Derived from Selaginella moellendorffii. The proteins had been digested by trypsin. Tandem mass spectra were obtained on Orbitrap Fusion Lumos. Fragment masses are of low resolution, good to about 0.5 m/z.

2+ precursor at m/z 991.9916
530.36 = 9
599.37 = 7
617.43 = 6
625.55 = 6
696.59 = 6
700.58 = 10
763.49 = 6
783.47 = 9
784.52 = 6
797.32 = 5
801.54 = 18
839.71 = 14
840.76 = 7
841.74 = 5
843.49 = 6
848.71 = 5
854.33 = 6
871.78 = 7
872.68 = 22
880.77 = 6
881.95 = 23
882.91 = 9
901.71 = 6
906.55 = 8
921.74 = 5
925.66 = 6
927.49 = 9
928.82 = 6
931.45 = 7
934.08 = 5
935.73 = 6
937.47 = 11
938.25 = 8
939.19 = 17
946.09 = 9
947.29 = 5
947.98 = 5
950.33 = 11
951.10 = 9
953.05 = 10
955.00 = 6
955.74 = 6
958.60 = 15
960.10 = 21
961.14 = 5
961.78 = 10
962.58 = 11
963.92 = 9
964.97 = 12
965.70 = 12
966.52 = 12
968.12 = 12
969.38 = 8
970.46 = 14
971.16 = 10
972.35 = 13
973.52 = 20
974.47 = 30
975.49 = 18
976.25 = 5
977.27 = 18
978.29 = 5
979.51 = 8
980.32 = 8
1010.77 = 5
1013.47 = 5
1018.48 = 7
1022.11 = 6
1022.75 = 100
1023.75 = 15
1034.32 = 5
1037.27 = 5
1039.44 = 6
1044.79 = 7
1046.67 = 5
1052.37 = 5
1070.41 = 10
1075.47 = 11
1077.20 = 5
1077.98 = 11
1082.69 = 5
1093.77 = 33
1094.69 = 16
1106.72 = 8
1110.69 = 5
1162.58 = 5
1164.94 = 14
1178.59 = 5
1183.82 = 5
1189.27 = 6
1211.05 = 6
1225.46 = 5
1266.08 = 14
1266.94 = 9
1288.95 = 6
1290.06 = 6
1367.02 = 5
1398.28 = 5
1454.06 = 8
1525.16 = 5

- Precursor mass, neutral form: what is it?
  Applying (m/z − 1.00728) × 2 yields 1981.969 Da.

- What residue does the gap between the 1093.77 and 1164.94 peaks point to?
  The difference is 71.17, which corresponds to alanine (A), residue mass 71.04.

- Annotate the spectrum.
  530.36,b5
599.37,b6-H2O
617.43,b6
625.55,y5
696.59,y6
700.58,b7-H2O
801.54,b8-H2O
872.68,b9-H2O
925.66,y9
961.78,b10
1022.75,y10
1023.75,y10 13C
1093.77,y11
1094.69,y11 13C
1164.94,y12
1266.08,y13
1266.94,y13 13C
1367.02,y14
1454.06,y15

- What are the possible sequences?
  (+42.01)-SAEEASTTAAPSAAATVHIR - near certain, 99%

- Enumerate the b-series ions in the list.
  b5, b6 and b10.

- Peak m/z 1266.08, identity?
  The annotation at m/z 1266.08 is y13, which stands for the last 13 residues (TAAPSAAATVHIR), charge 1+.

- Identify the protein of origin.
  Ubiquitin-like domain-containing protein (SELMODRAFT_268972, D8SPJ8), residues 2 to 21 (not unique: other genes encoding it, 1).

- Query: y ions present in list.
  y5, y6, y9, y10, y11, y12, y13, y14 and y15.